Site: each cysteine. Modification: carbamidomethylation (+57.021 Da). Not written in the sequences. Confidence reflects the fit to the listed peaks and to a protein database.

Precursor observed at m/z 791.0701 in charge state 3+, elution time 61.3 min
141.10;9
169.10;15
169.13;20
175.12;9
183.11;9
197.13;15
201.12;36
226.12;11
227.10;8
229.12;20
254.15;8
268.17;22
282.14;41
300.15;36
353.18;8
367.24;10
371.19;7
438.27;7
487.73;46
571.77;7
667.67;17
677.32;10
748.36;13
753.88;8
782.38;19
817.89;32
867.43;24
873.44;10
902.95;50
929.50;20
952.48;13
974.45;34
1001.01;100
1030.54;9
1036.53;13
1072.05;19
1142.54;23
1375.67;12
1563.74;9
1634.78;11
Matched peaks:
* 175.12 = y1
* 929.50 = y8
* 1030.54 = y9
* 1375.67 = y12
* 1563.74 = y14
* 782.38 = y14++
* 1634.78 = y15
* 817.89 = y15++
* 867.43 = y16++
* 902.95 = y17++
* 952.48 = y18++
* 1001.01 = y19++
* 1036.53 = y20++
* 1072.05 = y21++
* 229.12 = b2
* 300.15 = b3
* 371.19 = b4
* 282.14 = b3-H2O
* 353.18 = b4-H2O
* 201.12 = a2
* 141.10 = internal AP-CO
* 169.10 = internal AP
* 169.13 = internal PV-CO
* 197.13 = internal PV
* 268.17 = internal APV
* 367.24 = internal PVAV
* 438.27 = internal PVAVA
Hits:
- EVAAPVAVASTSEETPKVEETAR (99%)
Modified residues: none
Intensity explained: 74%
Protein match: CRAL-TRIO domain-containing protein (AXG93_725s1190, A0A176WE05)
Order taken from the database: E1-V2, S10-T11, S12-E14, P16-A22

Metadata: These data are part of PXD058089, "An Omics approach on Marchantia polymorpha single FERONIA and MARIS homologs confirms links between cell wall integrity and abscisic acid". The sample comes from Marchantia polymorpha. Protease for the digest: trypsin. The instrument in this experiment was Q Exactive Plus; ions were fragmented by HCD.